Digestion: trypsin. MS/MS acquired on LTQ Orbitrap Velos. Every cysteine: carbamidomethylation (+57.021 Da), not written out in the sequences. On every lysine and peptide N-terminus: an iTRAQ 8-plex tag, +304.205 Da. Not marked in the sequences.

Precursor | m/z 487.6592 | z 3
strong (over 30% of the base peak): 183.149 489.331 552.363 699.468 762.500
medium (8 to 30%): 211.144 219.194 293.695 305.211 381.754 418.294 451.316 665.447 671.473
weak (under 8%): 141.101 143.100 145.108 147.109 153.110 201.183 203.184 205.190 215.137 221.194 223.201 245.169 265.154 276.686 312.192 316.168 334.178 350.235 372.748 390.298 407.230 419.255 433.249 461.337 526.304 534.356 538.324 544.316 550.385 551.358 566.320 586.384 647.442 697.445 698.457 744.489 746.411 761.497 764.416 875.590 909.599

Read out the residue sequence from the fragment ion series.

The neutral mass is 1459.956 Da for the 3+ precursor at m/z 487.6592.

From the C-terminus, the y series, with water plus one proton (19.018) as its origin:
y1 451.316: +432.298 = K(+304.21)
y2 552.363: +101.047 = T
y3 665.447: +113.084 = L/I
y4 762.500: +97.053 = P
y5 875.590: +113.090 = L/I
MH+ - last y ion: 585.37 = a gap that this step does not resolve

b series read N-terminus first; origin at a proton (1.007):
b1 418.294: +417.287 = L/I with the terminal +304.21
b2 489.331: +71.037 = A
b3 586.384: +97.053 = P
b4 699.468: +113.084 = L/I
b6 909.599: +210.131 = a gap consistent with L/I + P
Going from the last b ion to the whole peptide (MH+ minus water): 533.35 = a gap consistent with K(+304.21) + T

So the match is LAPLPITK, and its mass works out to 1459.959 Da. The mass differences alone cannot distinguish L from I.

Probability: 99%
Peaks accounted for: 183.149 [internal-PL-CO], 211.144 [internal-PL], 215.137 [internal-IT], 276.686 [y2 2+], 305.211 [tag ion], 312.192 [internal-PIT], 372.748 [y4-H2O 2+], 381.754 [y4 2+], 390.298 [a1], 418.294 [b1], 451.316 [y1], 461.337 [a2], 489.331 [b2], 534.356 [y2-H2O], 552.363 [y2], 586.384 [b3], 647.442 [y3-H2O], 665.447 [y3], 671.473 [a4], 699.468 [b4], 744.489 [y4-H2O], 762.500 [y4], 875.590 [y5], 909.599 [b6]